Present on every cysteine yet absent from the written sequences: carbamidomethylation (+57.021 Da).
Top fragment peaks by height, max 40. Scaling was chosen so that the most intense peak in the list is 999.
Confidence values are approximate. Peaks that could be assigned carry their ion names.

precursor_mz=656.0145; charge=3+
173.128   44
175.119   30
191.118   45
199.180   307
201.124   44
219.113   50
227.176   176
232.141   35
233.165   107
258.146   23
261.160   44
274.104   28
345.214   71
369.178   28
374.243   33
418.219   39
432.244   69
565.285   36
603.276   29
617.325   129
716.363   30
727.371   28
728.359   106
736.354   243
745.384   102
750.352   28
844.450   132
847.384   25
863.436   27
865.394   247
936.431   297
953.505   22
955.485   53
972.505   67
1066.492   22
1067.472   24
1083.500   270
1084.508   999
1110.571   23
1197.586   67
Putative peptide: not identified

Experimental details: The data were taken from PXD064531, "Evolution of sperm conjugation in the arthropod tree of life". Sample details: organism: Cuerna striata; material: spermatostyles (pooled from several males); extract: SDS-PAGE gel slice, in-gel tryptic digest; fraction: gel slice 2. The peptides result from digestion with trypsin. The mass spectrometer was Orbitrap Fusion Lumos.